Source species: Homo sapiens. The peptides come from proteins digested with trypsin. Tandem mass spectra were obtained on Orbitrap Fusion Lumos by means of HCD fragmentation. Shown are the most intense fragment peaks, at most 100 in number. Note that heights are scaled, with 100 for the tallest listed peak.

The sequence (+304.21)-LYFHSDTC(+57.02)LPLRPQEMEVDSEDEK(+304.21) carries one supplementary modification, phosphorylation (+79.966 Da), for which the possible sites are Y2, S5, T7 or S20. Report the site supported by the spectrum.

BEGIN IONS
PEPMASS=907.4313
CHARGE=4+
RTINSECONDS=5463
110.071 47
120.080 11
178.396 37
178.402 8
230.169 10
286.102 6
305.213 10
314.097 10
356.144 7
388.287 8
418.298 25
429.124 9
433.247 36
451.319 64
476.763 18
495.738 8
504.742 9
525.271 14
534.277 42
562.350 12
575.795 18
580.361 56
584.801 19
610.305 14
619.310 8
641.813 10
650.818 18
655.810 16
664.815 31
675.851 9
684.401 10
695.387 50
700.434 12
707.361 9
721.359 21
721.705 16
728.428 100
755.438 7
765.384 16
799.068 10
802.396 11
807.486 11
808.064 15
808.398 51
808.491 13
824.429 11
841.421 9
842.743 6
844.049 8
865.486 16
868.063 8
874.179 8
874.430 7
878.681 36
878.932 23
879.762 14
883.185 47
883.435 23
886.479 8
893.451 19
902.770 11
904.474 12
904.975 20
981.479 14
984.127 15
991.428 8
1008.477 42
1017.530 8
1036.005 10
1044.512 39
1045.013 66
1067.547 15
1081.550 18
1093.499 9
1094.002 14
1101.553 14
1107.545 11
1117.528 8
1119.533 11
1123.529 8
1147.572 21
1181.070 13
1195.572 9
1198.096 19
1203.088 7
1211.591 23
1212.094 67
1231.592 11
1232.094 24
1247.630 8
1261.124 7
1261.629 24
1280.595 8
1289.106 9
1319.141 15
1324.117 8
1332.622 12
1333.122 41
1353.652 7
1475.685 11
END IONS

S20 bears the modification, and the peptide is (+304.21)-LYFHSDTC(+57.02)LPLRPQEMEVDS(+79.97)EDEK(+304.21). Putting the modification on S20 matches b_8^2 at 664.815, b_9^2 at 721.359 and b_17^2 at 1211.591; putting it on T7 does not. The fragment evidence, b_6^2 at 534.277, b_8^2 at 664.815 and b_17^2 at 1211.591, agrees with S20 but not with S5. With the modification on S20 there is a fit to b_4^2 at 433.247, b_6^2 at 534.277 and b_3 at 728.428; with it on Y2 there is not.

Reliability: high, 99%
Assignments:
m/z 110.071: H immonium
m/z 120.080: F immonium
m/z 305.213: cleaved tag
m/z 418.298: b_1
m/z 433.247: b_4^2
m/z 451.319: y_1
m/z 476.763: b_5^2
m/z 504.742: y_6-H3PO4^2
m/z 525.271: b_6-H2O^2
m/z 534.277: b_6^2
m/z 562.350: y_2-H2O
m/z 575.795: b_7-H2O^2
m/z 580.361: y_2
m/z 584.801: b_7^2
m/z 655.810: b_8-H2O^2
m/z 664.815: b_8^2
m/z 695.387: y_3
m/z 700.434: a_3
m/z 721.359: b_9^2
m/z 728.428: b_3
m/z 808.064: b_17^3
m/z 824.429: y_4
m/z 865.486: b_4
m/z 893.451: y_5-H3PO4
m/z 904.474: b_12^2
m/z 904.975: b_12^2 isotope
m/z 991.428: y_5
m/z 1008.477: y_6-H3PO4
m/z 1044.512: y_15-H3PO4^2
m/z 1045.013: y_15-H3PO4^2 isotope
m/z 1067.547: b_6
m/z 1081.550: b_15^2
m/z 1093.499: y_15^2
m/z 1094.002: y_15^2 isotope
m/z 1107.545: y_7-H3PO4
m/z 1181.070: y_17-H3PO4^2
m/z 1203.088: b_17-NH3^2
m/z 1211.591: b_17^2
m/z 1231.592: y_18-H3PO4^2
m/z 1232.094: y_18-H3PO4^2 isotope
m/z 1261.124: b_18^2
m/z 1289.106: y_19-H3PO4^2
m/z 1332.622: y_20-H3PO4^2